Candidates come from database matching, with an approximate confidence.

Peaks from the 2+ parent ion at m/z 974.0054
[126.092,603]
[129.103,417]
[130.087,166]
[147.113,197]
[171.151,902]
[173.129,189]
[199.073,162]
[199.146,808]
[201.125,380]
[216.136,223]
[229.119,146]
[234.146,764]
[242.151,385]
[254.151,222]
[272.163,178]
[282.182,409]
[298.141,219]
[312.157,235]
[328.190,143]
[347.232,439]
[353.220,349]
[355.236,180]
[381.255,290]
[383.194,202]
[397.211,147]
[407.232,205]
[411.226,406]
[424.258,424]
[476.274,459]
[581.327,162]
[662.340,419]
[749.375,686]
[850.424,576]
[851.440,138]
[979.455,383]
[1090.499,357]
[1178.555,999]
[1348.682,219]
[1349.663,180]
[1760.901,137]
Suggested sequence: VVESLAK[Acetyl]AQETSGEEISK - near certain, 99%
Monoisotopic mass: 1945.9844 Da; Precursor mass error: +6.1 ppm; Intensity explained: 76%; Cleavages seen: 12 of 17; Taxon: Homo sapiens; Measured neutral mass: 1945.996 Da; Residues the ladder does not order: S4-A6, A8-Q9, G13-E14
Marked peaks: imm K(ac)-NH3 (126.09) | y1-H2O (129.10) | y1-NH3 (130.09) | y1 (147.11) | a2 (171.15) | int SL-CO (173.13) | b2 (199.15) | int SL (201.13) | y2-H2O (216.14) | int VE (229.12) | y2 (234.15) | int AK[Acetyl] (242.15) | int SLA-H2O (254.15) | int SLA (272.16) | b3 (328.19) | y3 (347.23) | int LAK[Acetyl] (355.24) | b4-H2O (397.21) | y4 (476.27) | b6-H2O (581.33) | y6 (662.34) | y7 (749.38) | y8 (850.42) | y9 (979.46) | y10-NH3 (1090.50) | y11 (1178.56) | y12 (1348.68)

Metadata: The sample is from Homo sapiens. The protein sample was treated with trypsin for digestion. Precursor fragmentation: HCD.